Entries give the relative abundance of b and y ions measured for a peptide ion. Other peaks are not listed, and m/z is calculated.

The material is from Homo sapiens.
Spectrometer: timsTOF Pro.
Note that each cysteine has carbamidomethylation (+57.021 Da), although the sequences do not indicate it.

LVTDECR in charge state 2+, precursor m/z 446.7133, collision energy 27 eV
(335.150, 100) y2;
(464.192, 52) y3;
(579.219, 65) y4;
(680.267, 46) y5;
(779.335, 50) y6

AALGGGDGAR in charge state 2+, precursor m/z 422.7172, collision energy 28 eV
(418.204, 70) y4;
(532.247, 27) y6;
(589.269, 100) y7;
(702.353, 35) y8;
(773.390, 57) y9

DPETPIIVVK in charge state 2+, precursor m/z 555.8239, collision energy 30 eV
(213.087, 6) b2;
(246.181, 7) y2;
(342.130, 30) b3;
(345.250, 8) y3;
(443.177, 14) b4;
(458.334, 22) y4;
(540.230, 5) b5;
(571.418, 8) y5;
(653.314, 6) b6;
(668.471, 100) y6;
(766.398, 10) b7;
(769.518, 68) y7;
(865.467, 5) b8;
(898.561, 27) y8;
(964.535, 4) b9;
(995.614, 2) y9

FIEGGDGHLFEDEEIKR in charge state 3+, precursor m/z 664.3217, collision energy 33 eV
(261.160, 27) b2;
(407.180, 81) b8^2+;
(416.298, 50) y3;
(533.264, 55) y8^2+;
(545.341, 68) y4;
(619.272, 53) b6;
(674.383, 70) y5;
(686.846, 42) y11^2+;
(789.410, 14) y6;
(801.381, 45) y14^2+;
(813.353, 31) b8;
(865.903, 100) y15^2+;
(918.453, 42) y7;
(922.445, 32) y16^2+;
(1065.521, 33) y8;
(1178.605, 100) y9;
(1315.664, 37) y10

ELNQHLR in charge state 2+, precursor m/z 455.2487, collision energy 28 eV
(288.203, 81) y2;
(425.262, 73) y3;
(553.320, 100) y4;
(667.363, 91) y5;
(780.448, 70) y6

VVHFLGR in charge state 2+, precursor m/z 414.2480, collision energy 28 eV
(336.203, 16) b3;
(345.224, 41) y3;
(492.293, 100) y4;
(629.352, 92) y5;
(728.420, 26) y6

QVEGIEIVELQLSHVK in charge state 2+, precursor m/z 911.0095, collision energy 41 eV
(656.325, 70) b6;
(769.409, 56) b7;
(824.499, 56) y7;
(868.477, 48) b8;
(953.541, 45) y8;
(997.520, 32) b9;
(1052.610, 100) y9;
(1165.694, 55) y10